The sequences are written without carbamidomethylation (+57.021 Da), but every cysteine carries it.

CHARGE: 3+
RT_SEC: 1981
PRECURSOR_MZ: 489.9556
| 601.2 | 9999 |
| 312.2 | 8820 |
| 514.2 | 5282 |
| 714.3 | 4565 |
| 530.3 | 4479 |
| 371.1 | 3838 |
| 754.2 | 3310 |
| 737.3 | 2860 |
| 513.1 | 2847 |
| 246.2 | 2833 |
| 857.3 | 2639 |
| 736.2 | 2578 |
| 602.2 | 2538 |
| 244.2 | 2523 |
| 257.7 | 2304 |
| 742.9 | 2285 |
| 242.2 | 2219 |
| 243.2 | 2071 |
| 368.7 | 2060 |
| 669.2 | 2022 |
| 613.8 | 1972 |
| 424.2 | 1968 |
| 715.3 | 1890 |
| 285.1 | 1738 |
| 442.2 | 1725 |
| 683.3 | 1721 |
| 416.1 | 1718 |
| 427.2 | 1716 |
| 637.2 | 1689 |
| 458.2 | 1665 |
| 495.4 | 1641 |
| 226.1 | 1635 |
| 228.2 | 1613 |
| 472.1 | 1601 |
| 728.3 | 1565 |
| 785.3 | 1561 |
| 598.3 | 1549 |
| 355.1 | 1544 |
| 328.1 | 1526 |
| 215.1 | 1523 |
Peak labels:
246.2 y2 +VK
416.1 y4 +GL
530.3 y5 +N
601.2 y6 +A
714.3 y7 +L
785.3 y8 +A
613.8 y13++
242.2 b2 +IK
683.3 b7
754.2 b8 +A
228.2 y2-H2O
368.7 b8-H2O++
602.2 y6 iso1
715.3 y7 iso1
Top candidate: IKPGTDAALANGLVK (confidence 0.99)
Modified residues: none; Molecular formula: C65H114N18O20; Monoisotopic mass: 1466.8457 Da; Mass error: -0.5 ppm; Explained intensity: 40%; Cleavages seen: 7 of 14; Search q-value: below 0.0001; Protein match: Assimilatory nitrate reductase catalytic subunit (nasC, P42434); Residues: 233-247; Precursor neutral mass: 1466.845 Da; Order taken from the database: I1-K2, P3-A7, G12-L13, V14-K15

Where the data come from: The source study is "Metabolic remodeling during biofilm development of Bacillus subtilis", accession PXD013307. The sample analysed here came from Bacillus subtilis subsp. subtilis NCIB 3610 = ATCC 6051 = DSM 10. Conditions of this sample: strain: NCIB 3610; material: pellicle biofilm cells; time: 32 h. The proteins underwent trypsin digestion. Fragment ions were generated by HCD. Low-resolution MS/MS; allow 0.5 m/z on fragment masses.